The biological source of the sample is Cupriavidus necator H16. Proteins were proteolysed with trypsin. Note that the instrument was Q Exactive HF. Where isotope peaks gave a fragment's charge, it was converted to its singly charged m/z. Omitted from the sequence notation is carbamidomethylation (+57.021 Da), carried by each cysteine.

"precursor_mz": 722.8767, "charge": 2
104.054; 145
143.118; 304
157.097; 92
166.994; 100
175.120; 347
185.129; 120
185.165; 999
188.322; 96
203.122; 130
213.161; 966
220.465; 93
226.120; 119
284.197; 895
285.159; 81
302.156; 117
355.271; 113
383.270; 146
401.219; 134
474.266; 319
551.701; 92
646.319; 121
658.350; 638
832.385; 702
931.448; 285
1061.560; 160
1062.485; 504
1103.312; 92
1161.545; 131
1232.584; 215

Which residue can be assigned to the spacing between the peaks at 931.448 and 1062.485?
The difference is 131.037, which corresponds to methionine (M), residue mass 131.040.

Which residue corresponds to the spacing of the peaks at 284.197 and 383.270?
Between the peaks lies a gap of 99.073, matching valine (V), for which the residue mass is 99.068.

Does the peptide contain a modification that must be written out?
Modifications to report: none.

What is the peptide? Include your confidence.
{"VIAVMVGEGDAVER": 0.99}

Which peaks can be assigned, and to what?
104.054 → imm(M)
157.097 → int(VG)
175.120 → y1
185.129 → int(IA)
185.165 → a2
213.161 → b2
284.197 → b3
302.156 → int(AVM)
355.271 → a4
383.270 → b4
401.219 → int(AVMV)
474.266 → y4
646.319 → y6
832.385 → y8
931.448 → y9
1062.485 → y10
1161.545 → y11
1232.584 → y12

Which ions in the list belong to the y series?
y1, y4, y6, y8, y9, y10, y11 and y12.